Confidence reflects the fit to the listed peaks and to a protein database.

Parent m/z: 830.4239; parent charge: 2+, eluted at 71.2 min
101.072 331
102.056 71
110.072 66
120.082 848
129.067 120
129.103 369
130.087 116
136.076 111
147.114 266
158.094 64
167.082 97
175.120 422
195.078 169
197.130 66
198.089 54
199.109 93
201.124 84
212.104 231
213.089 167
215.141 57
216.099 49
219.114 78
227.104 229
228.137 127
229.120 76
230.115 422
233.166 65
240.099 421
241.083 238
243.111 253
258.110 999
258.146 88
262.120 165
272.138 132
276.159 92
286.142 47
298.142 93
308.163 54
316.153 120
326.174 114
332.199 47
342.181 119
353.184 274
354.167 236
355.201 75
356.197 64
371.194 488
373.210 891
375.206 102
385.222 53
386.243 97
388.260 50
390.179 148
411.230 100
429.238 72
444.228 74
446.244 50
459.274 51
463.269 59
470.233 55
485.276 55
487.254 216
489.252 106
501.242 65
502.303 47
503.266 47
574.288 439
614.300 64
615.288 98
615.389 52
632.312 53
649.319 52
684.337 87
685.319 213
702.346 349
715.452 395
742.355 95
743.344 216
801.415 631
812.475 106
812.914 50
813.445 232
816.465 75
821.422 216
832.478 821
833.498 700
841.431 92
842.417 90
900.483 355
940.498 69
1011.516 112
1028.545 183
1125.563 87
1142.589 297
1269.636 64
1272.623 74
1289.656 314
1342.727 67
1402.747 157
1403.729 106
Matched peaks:
mz,ion
101.072,a1
102.056,imm. E
120.082,imm. F
129.103,y1-H2O
130.087,y1-NH3
147.114,y1
198.089,internal QS-H2O
199.109,internal PE-CO
212.104,internal NP
216.099,internal QS
227.104,internal PE
228.137,internal QV
230.115,a2
240.099,b2-H2O
241.083,b2-NH3
243.111,internal NQ
258.110,b2
258.146,y2-H2O
262.120,internal FN
276.159,y2
342.181,internal NQV
353.184,b3-H2O
354.167,b3-NH3
355.201,y3-H2O
371.194,b3
373.210,y3
375.206,internal IFN
390.179,internal FNQ
470.233,y4-NH3
487.254,y4
489.252,internal FNQV
501.242,b4-NH3
503.266,internal IFNQ
574.288,y5
614.300,b5-H2O
615.288,b5-NH3
632.312,b5
684.337,y6-H2O
685.319,y6-NH3
702.346,y6
742.355,b6-H2O
743.344,b6-NH3
801.415,y7
821.422,prec-H2O²⁺
841.431,b7-H2O
842.417,b7-NH3
900.483,y8
940.498,b8-H2O
1011.516,y9-NH3
1028.545,y9
1125.563,y10-NH3
1142.589,y10
1269.636,b11-H2O
1272.623,y11-NH3
1289.656,y11
1402.747,y12
Rank 1: QEIFNQVVQSNPEK
P(correct): 99%
Chemical formula: C72H114N20O25
Calculated mass: 1658.8264 Da
Precursor mass error: +4.1 ppm
Explained intensity: 69%
Protein match: Uncharacterized protein (CAALFM_C303820CA, A0A1D8PJS8)
Protein's organism: Candida albicans
Observed mass: 1658.833 Da
Order not shown by the fragments: Q1-E2

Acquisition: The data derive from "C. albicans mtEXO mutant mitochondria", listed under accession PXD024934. Biological source: Candida albicans. Recorded for this sample: material: isolated mitochondria; extract: FASP trypsin digest. Protease used: trypsin. Note that the data were acquired on LTQ Orbitrap Elite with HCD fragmentation.